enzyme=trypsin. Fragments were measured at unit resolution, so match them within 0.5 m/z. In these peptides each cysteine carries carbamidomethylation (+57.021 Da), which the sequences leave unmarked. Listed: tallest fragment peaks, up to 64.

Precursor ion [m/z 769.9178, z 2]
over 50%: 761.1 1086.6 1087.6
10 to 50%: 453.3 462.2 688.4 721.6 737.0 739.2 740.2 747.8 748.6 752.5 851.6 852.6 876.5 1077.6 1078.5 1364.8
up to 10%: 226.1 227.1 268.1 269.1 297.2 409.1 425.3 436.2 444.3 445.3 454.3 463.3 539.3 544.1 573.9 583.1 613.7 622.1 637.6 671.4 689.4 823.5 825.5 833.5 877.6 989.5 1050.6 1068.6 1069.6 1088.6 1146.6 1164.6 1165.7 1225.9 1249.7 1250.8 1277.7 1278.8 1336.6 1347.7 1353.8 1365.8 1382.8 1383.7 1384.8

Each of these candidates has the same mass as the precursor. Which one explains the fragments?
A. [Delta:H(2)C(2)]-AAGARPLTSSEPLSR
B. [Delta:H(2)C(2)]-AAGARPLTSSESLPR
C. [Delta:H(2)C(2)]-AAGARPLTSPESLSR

C, namely [Delta:H(2)C(2)]-AAGARPLTSPESLSR. The counts of b and y ions that match are 15 for A, 12 for B and 18 for C.

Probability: 90%
Matched peaks: 226.1 -> b3, 297.2 -> b4, 425.3 -> a5, 436.2 -> b5-NH3, 444.3 -> y4-H2O, 453.3 -> b5, 454.3 -> b5 13C, 462.2 -> y4, 463.3 -> y4 13C, 671.4 -> y6-NH3, 688.4 -> y6, 689.4 -> y6 13C, 721.6 -> y14²⁺, 761.1 -> precursor-H2O²⁺, 823.5 -> a9, 833.5 -> b9-H2O, 851.6 -> b9, 852.6 -> b9 13C, 876.5 -> y8, 877.6 -> y8 13C, 989.5 -> y9, 1068.6 -> y10-H2O, 1077.6 -> b11, 1078.5 -> b11 13C, 1086.6 -> y10, 1087.6 -> y10 13C, 1146.6 -> b12-H2O, 1164.6 -> b12, 1165.7 -> b12 13C, 1249.7 -> a13, 1277.7 -> b13, 1347.7 -> b14-NH3, 1353.8 -> y13-NH3, 1364.8 -> b14, 1365.8 -> b14 13C